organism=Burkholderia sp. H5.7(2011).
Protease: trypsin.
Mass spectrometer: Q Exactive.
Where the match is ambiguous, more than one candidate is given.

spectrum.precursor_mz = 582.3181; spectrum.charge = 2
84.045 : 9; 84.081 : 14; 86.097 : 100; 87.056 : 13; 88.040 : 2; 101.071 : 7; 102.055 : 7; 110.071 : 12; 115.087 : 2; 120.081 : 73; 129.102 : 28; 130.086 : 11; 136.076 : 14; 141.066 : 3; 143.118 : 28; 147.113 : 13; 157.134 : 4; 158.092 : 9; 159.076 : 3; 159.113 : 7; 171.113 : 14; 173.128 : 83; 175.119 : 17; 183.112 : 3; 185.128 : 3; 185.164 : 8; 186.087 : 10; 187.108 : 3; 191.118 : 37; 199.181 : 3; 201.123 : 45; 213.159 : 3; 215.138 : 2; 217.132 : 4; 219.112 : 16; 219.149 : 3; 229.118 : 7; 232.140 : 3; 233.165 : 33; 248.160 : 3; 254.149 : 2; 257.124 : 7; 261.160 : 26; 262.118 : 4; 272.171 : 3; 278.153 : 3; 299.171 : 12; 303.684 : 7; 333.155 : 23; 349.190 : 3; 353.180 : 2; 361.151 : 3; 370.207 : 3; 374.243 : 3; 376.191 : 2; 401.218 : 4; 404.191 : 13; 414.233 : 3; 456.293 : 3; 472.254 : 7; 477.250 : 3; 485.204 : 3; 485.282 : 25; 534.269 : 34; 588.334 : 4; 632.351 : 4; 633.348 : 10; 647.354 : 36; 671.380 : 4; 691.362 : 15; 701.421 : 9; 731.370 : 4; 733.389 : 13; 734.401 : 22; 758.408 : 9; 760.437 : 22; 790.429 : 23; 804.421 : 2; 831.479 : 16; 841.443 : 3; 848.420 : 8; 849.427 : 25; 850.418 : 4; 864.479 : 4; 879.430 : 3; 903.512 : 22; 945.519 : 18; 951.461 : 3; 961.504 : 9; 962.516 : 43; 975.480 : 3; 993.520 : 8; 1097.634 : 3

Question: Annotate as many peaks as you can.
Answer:
m/z 147.113: y1 +K
m/z 278.153: y2 +M
m/z 349.190: y3 +A
m/z 477.250: y4 +Q
m/z 534.269: y5 +G
m/z 647.354: y6 +I
m/z 760.437: y7 +L
m/z 831.479: y8 +A
m/z 945.519: y9 +N
m/z 219.112: b2 +AF
m/z 333.155: b3 +N
m/z 404.191: b4 +A
m/z 129.102: y1-H2O
m/z 130.086: y1-NH3
m/z 191.118: a2
m/z 257.124: internal GQA
m/z 299.171: internal NAL
m/z 370.207: internal IGQA
m/z 84.045: immonium Q-NH3
m/z 84.081: immonium K-NH3
m/z 86.097: immonium L/I
m/z 87.056: immonium N
m/z 101.071: immonium Q
m/z 120.081: immonium F

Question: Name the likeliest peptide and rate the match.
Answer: {"AFNALIGQAMK": "confident"}
Looks chimeric with: FLIVSNIETK (2+), giving y2 248.160, b2 261.160, b3 374.243, y6 691.362, y7 790.429, y8 903.512